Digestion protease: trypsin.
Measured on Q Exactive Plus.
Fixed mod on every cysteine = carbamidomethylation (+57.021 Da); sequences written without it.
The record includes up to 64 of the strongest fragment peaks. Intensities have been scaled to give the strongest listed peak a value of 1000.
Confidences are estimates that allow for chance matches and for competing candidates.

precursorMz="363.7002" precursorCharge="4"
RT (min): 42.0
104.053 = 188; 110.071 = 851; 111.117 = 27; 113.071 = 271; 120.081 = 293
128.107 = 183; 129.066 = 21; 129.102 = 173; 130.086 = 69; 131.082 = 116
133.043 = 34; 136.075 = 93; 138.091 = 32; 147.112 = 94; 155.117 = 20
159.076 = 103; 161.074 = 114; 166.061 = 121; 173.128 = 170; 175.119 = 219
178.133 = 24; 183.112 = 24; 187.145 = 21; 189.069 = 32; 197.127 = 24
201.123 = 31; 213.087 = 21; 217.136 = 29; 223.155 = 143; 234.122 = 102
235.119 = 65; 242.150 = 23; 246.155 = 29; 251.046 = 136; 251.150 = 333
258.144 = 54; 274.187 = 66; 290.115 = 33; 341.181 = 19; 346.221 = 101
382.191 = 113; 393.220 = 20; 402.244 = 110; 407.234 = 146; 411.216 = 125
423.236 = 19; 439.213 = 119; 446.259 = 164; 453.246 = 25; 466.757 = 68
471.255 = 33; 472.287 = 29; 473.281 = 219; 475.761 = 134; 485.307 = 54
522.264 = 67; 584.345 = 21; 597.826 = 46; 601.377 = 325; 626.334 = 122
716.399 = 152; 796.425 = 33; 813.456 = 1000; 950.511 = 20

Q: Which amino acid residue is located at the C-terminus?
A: Arginine (R)

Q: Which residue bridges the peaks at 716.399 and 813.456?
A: Gap: 97.057 | Match: proline (P) | Residue mass: 97.053

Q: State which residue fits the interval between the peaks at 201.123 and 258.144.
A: The match is glycine (G): gap 57.021, residue mass 57.021.

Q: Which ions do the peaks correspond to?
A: M immonium at 104.053, H immonium at 110.071, int. TG-CO at 131.082, int. TG at 159.076, int. GM-CO at 161.074, a2 at 173.128, y1 at 175.119, b2-H2O at 183.112, int. GM at 189.069, b2 at 201.123, int. PD at 213.087, int. LH-CO at 223.155, int. HP at 235.119, int. LH at 251.150, b3 at 258.144, y2 at 274.187, int. TGM at 290.115, int. PDK at 341.181, int. MLH at 382.191, y3 at 402.244, y7(2+) at 407.234, int. GMLH at 439.213, y8-H2O(2+) at 466.757, y4 at 473.281, y8(2+) at 475.761, y5-NH3 at 584.345, y10(2+) at 597.826, y5 at 601.377, y11(2+) at 626.334, y6 at 716.399, y7-NH3 at 796.425, y7 at 813.456, y8 at 950.511

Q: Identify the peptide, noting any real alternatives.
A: {"VTGMLHPDKAQVR": "secure, 99%"}

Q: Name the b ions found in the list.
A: b2 and b3.